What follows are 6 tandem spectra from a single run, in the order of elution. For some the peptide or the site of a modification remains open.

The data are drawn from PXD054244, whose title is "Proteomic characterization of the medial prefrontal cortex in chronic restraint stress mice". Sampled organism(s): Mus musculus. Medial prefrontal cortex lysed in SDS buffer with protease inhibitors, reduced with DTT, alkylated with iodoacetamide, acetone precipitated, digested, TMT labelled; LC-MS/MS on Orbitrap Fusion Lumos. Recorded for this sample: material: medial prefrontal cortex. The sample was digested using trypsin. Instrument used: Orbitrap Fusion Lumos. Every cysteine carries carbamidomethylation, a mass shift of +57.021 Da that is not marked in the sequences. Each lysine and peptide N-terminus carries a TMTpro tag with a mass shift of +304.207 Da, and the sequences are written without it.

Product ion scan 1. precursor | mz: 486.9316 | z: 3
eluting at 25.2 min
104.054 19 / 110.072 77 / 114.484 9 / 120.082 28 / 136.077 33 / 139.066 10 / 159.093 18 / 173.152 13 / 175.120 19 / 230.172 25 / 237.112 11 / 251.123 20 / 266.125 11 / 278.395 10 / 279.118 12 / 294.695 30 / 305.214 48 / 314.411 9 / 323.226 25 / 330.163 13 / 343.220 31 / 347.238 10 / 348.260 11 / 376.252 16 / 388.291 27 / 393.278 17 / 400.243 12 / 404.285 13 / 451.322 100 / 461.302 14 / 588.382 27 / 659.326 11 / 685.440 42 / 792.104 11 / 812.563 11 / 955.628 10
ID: no reliable match

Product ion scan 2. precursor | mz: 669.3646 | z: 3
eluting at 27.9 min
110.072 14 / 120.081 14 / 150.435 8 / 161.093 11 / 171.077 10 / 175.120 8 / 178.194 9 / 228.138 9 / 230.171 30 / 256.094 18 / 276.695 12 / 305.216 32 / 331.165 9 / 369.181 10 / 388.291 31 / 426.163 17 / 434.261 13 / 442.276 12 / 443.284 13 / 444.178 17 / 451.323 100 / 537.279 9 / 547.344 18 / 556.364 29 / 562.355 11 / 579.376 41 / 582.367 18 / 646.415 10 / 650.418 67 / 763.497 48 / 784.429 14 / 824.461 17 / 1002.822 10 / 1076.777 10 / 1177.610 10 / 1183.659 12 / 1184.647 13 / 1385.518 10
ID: not identified

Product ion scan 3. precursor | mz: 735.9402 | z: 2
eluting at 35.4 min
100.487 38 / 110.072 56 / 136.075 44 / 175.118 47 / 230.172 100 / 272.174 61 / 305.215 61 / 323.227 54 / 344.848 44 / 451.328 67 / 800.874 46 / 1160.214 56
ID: none found

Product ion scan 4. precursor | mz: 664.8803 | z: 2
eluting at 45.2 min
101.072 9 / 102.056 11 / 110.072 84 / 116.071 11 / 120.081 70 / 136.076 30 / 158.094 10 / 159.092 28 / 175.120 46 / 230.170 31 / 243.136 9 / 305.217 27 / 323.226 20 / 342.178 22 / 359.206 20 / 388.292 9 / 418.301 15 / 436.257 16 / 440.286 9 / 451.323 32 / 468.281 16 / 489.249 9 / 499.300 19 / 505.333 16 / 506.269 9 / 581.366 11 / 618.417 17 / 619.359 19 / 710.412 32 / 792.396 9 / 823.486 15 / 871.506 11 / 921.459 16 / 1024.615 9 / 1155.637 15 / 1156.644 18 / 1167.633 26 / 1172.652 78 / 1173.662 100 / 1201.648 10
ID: YIEIFPSR
P(correct): 90%
Matched intensity: 37%
Bond coverage: 6 of 7
Protein's organism: Mus musculus
Peaks accounted for: immonium E = 102.056, immonium F = 120.081, immonium Y = 136.076, y1-NH3 = 158.094, y1 = 175.120, tag ion = 305.217, y3-NH3 = 342.178, y3 = 359.206, a1 = 440.286, b1 = 468.281, y4-NH3 = 489.249, y4 = 506.269, b2 = 581.366, y5 = 619.359, b3 = 710.412, b4 = 823.486

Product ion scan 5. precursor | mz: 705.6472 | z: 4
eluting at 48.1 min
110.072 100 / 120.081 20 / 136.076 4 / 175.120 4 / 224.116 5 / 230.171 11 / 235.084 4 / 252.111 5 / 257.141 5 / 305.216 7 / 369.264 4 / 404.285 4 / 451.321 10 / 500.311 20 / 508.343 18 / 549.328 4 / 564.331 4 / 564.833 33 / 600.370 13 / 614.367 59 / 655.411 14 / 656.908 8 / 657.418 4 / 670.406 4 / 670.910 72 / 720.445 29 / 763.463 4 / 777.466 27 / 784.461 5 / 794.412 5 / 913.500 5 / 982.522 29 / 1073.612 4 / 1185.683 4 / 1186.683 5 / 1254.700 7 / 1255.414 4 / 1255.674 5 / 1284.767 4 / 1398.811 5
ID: none found

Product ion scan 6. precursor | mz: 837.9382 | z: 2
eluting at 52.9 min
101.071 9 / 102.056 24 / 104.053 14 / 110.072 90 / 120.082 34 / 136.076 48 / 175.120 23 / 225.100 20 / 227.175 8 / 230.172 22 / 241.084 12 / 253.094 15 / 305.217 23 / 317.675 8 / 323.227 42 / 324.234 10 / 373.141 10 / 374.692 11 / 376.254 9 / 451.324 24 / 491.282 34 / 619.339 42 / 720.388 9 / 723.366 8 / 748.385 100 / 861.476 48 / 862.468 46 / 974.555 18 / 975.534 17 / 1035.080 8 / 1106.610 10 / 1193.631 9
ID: unknown